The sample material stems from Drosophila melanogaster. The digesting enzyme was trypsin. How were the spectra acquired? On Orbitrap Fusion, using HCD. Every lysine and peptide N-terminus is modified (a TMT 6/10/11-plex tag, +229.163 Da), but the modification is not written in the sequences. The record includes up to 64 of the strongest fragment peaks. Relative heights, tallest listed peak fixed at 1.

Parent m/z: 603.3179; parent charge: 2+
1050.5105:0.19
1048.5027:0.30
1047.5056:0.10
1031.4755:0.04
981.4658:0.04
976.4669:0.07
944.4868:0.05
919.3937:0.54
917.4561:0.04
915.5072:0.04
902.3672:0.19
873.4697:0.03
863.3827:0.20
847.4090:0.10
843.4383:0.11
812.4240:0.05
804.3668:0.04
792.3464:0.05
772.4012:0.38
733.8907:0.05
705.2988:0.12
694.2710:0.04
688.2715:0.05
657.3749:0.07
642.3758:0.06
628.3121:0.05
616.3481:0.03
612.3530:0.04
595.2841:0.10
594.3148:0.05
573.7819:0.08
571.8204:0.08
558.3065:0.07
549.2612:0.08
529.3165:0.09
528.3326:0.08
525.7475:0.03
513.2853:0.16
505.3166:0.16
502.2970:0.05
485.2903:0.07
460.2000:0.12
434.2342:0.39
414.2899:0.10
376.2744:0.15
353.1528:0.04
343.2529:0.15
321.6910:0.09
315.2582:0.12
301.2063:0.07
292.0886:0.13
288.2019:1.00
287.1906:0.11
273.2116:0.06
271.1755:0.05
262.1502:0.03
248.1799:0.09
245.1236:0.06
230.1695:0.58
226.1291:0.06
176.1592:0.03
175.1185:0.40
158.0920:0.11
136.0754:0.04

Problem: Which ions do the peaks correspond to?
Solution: 158.0920 is y1-17, 175.1185 is y1, 230.1695 is intact tag, 245.1236 is y2-17, 262.1502 is y2, 315.2582 is a1, 343.2529 is b1, 414.2899 is b2, 434.2342 is y4, 528.3326 is b3, 549.2612 is y5, 594.3148 is precursor-18^2+, 657.3749 is b4, 772.4012 is b5, 792.3464 is y7, 843.4383 is b6, 863.3827 is y8, 944.4868 is b7

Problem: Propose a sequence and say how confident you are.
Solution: IANEDATSR (prob. 0.99)

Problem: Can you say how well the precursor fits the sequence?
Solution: The m/z should be 603.3198 in theory, so the error is -3.2 ppm.